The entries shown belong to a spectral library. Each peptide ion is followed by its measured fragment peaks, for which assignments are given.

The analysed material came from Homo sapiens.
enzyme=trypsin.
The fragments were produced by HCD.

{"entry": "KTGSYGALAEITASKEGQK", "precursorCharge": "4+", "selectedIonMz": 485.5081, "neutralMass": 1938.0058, "mz": [102.056, 110.072, 129.102, 136.076, 147.113, 157.134, 173.092, 175.119, 185.128, 197.128, 201.087, 215.139, 314.171, 332.193, 374.203, 377.714, 424.727, 454.747, 461.236, 481.269, 498.979, 499.120, 536.785, 545.791, 576.279, 581.309, 584.260, 594.288, 617.364, 637.852, 647.317, 655.287, 664.353, 665.326, 676.362, 747.399, 778.411, 784.434, 848.447, 961.530], "RelativeIntensity": [103, 168, 429, 390, 167, 247, 282, 122, 257, 119, 484, 333, 220, 138, 209, 180, 365, 188, 116, 445, 115, 89, 278, 431, 100, 999, 94, 465, 120, 267, 151, 113, 91, 991, 258, 377, 220, 90, 675, 173], "label": ["imm. E", "", "y1-H2O+", "imm. Y", "y1+", "int. AL-CO", "int. TA", "", "int. AL", "int. IT-H2O", "int. AE", "int. IT", "int. LAE", "y3+", "b4+", "", "y8++", "", "y4+", "y9++", "", "", "y10-H2O++", "y10++", "b6-H2O+", "y11++", "", "b6+", "", "y12++", "b7-H2O+", "", "", "b7+", "y6+", "y7+", "b8+", "", "y8+", "y9+"]}
Probability correct: 99%

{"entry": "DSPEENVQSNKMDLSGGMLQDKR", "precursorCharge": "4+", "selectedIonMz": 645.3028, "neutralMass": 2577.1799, "mz": [101.071, 104.053, 129.102, 130.050, 157.061, 175.071, 175.119, 199.108, 203.066, 209.092, 227.102, 254.114, 303.214, 356.146, 496.254, 517.761, 546.299, 575.984, 590.535, 590.786, 594.788, 595.039, 595.289, 636.778, 638.989, 659.384, 675.832, 717.349, 725.883, 755.388, 760.362, 760.695, 761.353, 792.714, 823.946, 833.470, 840.414, 904.454, 932.492, 991.492], "RelativeIntensity": [139, 98, 198, 153, 76, 401, 109, 128, 173, 80, 156, 79, 308, 71, 78, 92, 138, 142, 113, 150, 874, 999, 885, 72, 71, 108, 83, 139, 113, 85, 89, 152, 79, 244, 91, 156, 87, 131, 143, 83], "label": ["imm. Q", "imm. M", "", "", "", "a2+", "y1+", "", "b2+", "", "", "", "y2+", "int. PEE", "y9++", "", "y4+", "", "", "", "y21++++", "y21++++ M+1", "y21++++ M+2", "", "", "y5+", "y12++", "y19+++", "", "", "y20+++", "y20+++ M+1", "", "y21+++", "", "", "y15++", "", "", "y9+"]}
Probability correct: 99%